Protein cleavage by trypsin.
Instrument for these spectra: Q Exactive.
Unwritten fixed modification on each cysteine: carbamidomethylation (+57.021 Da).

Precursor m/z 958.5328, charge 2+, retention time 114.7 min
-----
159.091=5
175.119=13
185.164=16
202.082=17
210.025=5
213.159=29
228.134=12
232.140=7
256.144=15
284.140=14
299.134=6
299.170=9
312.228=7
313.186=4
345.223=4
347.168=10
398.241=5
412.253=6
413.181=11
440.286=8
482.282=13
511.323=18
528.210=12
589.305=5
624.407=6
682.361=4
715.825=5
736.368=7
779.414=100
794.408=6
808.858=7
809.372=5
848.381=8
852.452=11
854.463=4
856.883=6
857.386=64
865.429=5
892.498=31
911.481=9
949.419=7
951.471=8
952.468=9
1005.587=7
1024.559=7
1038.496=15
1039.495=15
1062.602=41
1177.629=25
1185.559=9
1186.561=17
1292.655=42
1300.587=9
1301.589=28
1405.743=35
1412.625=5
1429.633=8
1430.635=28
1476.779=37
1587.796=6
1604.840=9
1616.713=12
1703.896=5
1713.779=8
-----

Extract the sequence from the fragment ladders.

The precursor appears at m/z 958.5328 with charge 2+; its neutral mass is 1915.051 Da.

From a start of water plus a proton (19.018), the y ions read from the C-terminal end:
y1 175.119: +156.101 = R
y2 232.140: +57.021 = G
y3 345.223: +113.083 = L/I
y4 482.282: +137.059 = H
y6 682.361: +200.079 = perhaps A + E (order unknown)
y7 779.414: +97.053 = P
y8 892.498: +113.084 = L/I
y9 1005.587: +113.089 = L/I
y10 1062.602: +57.015 = G
y11 1177.629: +115.027 = D
y12 1292.655: +115.026 = D
y13 1405.743: +113.088 = L/I
y14 1476.779: +71.036 = A
y15 1604.840: +128.061 = Q
y16 1703.896: +99.056 = V
Spacing between the final y ion and MH+: 212.16 = perhaps L/I + V (order unknown)

b ions read from the N-terminal end; the starting point is a proton (1.007):
b2 213.159: +212.152 = perhaps L/I + V (order unknown)
b3 312.228: +99.069 = V
b4 440.286: +128.058 = Q
b5 511.323: +71.037 = A
b6 624.407: +113.084 = L/I
b8 854.463: +230.056 = maybe D + D
b9 911.481: +57.018 = G
b10 1024.559: +113.078 = L/I

Combined: <212.152>VQALDDGLLP<200.079>HLGR. These steps give only the mass of each gap. Mass does not tell L from I, so L stands for either.

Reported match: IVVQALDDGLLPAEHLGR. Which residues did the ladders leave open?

212.152 Da is IV, whose residues add up to 212.152.
200.079 Da is AE, whose residues add up to 200.080.
Whole peptide: calculated 1915.053 Da, measured 1915.051.

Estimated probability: 99%
Peaks accounted for: 175.119 y1 | 185.164 a2 | 213.159 b2 | 228.134 int(VQ) | 232.140 y2 | 299.170 int(VQA) | 312.228 b3 | 313.186 int(QAL) | 345.223 y3 | 398.241 int(VVQA) | 412.253 int(VQAL) | 440.286 b4 | 482.282 y4 | 511.323 b5 | 624.407 b6 | 682.361 y6 | 779.414 y7 | 794.408 y15-NH3^2+ | 852.452 y16^2+ | 854.463 b8 | 892.498 y8 | 911.481 b9 | 1005.587 y9 | 1024.559 b10 | 1062.602 y10 | 1177.629 y11 | 1292.655 y12 | 1405.743 y13 | 1476.779 y14 | 1587.796 y15-NH3 | 1604.840 y15 | 1703.896 y16
Probable co-eluting peptide: SNPWEDFSSQFNKGDR (2+), giving 202.082 b2 | 299.134 b3 | 347.168 y3 | 589.305 y5 | 736.368 y6 | 1038.496 y9 | 1185.559 y10 | 1300.587 y11 | 1429.633 y12